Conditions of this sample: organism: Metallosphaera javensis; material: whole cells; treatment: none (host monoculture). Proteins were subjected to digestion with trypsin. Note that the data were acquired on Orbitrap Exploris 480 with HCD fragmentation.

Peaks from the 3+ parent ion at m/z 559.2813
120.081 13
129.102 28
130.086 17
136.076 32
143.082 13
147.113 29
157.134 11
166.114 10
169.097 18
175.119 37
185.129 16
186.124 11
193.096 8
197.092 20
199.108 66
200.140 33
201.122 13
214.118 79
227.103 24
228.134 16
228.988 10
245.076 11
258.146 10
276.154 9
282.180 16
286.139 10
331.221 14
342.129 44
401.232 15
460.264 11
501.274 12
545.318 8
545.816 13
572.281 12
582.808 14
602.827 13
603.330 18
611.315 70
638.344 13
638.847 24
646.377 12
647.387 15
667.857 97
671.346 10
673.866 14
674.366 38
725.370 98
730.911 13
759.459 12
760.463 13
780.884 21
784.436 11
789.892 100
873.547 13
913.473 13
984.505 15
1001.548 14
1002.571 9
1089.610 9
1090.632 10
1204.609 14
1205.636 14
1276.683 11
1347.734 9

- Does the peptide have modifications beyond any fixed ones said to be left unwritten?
  Negative.

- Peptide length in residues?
  14 amino acid residues.

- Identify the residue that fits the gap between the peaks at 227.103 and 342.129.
  Observed difference: 115.026. Matching residue: aspartate (D). Residue mass: 115.027.

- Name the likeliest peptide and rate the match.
  * PEDLGYAELVEERR 0.99

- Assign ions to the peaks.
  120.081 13 unassigned
129.102 28 unassigned
130.086 17 unassigned
136.076 32 Imm-Y
143.082 13 unassigned
147.113 29 unassigned
157.134 11 unassigned
166.114 10 y2++
169.097 18 unassigned
175.119 37 y1
185.129 16 unassigned
186.124 11 unassigned
193.096 8 unassigned
197.092 20 unassigned
199.108 66 a2
200.140 33 unassigned
201.122 13 unassigned
214.118 79 unassigned
227.103 24 b2
228.134 16 unassigned
228.988 10 unassigned
245.076 11 internal ED
258.146 10 unassigned
276.154 9 unassigned
282.180 16 unassigned
286.139 10 internal DLG
331.221 14 y2
342.129 44 b3
401.232 15 y6++
460.264 11 y3
501.274 12 y8++
545.318 8 unassigned
545.816 13 unassigned
572.281 12 y4-NH3
582.808 14 y9++
602.827 13 unassigned
603.330 18 unassigned
611.315 70 y10++
638.344 13 unassigned
638.847 24 unassigned
646.377 12 unassigned
647.387 15 unassigned
667.857 97 y11++
671.346 10 y5-NH3
673.866 14 unassigned
674.366 38 unassigned
725.370 98 y12++
730.911 13 unassigned
759.459 12 unassigned
760.463 13 unassigned
780.884 21 y13-H2O++
784.436 11 y6-NH3
789.892 100 y13++
873.547 13 unassigned
913.473 13 y7-NH3
984.505 15 y8-NH3
1001.548 14 y8
1002.571 9 unassigned
1089.610 9 unassigned
1090.632 10 unassigned
1204.609 14 y10-NH3
1205.636 14 unassigned
1276.683 11 unassigned
1347.734 9 unassigned